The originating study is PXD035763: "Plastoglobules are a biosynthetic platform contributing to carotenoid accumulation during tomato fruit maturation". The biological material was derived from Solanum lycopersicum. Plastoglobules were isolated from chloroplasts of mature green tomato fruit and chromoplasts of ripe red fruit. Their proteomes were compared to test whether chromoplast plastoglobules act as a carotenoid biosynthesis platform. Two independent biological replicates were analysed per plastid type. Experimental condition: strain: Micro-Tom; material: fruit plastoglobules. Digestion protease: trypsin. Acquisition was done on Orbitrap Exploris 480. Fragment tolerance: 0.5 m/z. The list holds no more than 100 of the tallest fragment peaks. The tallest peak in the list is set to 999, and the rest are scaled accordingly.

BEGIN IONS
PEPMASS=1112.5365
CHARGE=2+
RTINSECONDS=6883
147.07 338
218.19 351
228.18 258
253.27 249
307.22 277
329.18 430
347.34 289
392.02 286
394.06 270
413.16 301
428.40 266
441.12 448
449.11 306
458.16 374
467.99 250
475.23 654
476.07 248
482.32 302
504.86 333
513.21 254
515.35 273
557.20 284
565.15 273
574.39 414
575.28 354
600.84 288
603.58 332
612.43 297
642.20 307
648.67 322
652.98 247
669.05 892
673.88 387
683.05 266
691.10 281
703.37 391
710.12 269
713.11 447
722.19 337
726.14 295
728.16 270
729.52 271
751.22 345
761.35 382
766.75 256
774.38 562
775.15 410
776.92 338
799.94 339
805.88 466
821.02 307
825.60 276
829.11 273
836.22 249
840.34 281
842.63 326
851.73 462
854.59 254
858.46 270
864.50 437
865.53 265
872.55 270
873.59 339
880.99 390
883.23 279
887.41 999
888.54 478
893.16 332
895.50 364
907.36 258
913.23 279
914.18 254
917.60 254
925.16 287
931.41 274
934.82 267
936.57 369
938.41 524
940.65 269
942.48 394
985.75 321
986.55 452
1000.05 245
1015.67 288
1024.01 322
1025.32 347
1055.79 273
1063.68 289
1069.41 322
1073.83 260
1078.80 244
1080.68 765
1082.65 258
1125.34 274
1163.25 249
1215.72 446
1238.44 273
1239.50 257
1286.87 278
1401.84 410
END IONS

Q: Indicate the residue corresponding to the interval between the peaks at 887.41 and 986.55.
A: For a gap of 99.14, the match is valine (V), with residue mass 99.07.

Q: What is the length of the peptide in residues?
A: Peptide length = 20 residues.

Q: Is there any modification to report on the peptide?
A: Yes. Reportable: oxidation on M3 and carbamidomethylation on C6.

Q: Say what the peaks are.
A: y1 (147.07); y2 (218.19); y3 (347.34); y4 (475.23); y4 isotope (476.07); y5 (574.39); y6 (703.37); b6 (722.19); y7 (774.38); y8 (887.41); y8 isotope (888.54); b8 (938.41); y9 (986.55); y11 (1215.72); b11 (1238.44); b11 isotope (1239.50); y13 (1401.84)

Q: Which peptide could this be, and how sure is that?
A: LPM(+15.99)FGC(+57.02)TDATQVLAEVQEAK
P(correct): 99%
Not ruled out: nothing close